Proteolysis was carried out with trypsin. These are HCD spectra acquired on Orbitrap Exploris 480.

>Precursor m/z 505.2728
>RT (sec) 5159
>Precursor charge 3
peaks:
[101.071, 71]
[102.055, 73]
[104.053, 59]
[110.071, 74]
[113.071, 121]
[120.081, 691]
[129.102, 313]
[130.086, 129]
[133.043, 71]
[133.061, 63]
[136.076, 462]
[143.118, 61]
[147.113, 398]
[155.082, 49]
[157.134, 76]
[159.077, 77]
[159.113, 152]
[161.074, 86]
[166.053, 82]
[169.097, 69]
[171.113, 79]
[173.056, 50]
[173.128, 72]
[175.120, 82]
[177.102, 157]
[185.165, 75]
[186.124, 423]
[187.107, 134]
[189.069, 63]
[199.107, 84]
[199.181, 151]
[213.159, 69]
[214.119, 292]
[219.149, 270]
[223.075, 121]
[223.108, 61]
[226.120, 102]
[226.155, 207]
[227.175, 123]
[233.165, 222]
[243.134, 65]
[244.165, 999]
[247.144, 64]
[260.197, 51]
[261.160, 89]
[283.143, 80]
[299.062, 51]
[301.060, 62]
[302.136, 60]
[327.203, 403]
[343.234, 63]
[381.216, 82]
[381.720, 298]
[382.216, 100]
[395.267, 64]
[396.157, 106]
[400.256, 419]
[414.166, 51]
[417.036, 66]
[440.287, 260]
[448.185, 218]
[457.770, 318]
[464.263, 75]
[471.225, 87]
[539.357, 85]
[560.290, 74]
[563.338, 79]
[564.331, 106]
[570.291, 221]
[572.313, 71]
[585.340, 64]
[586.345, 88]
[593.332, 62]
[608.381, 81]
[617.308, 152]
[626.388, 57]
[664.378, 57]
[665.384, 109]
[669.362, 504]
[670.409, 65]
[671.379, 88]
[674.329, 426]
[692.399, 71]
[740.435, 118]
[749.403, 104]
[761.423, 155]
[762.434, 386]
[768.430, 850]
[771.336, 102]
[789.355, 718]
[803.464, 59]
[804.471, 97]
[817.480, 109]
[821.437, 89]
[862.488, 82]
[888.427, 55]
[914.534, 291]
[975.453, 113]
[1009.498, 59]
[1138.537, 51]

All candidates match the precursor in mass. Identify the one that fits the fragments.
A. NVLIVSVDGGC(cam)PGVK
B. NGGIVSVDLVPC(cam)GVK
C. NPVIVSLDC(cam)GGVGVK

Answer: A
The number of matched b and y ions is 13 for A, 2 for B and 1 for C.

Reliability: confident
Fragment annotation: y1 147.11, y4 400.26, y5 560.29, y6 617.31, y7 674.33, y8 789.36, y9 888.43, y10 975.45, b2 214.12, b3 327.20, b4 440.29, b5 539.36, b6 626.39, y1-H2O 129.10, y1-NH3 130.09, b6-H2O 608.38, a2 186.12, int(SVD) 302.14, C(cam) immonium 133.04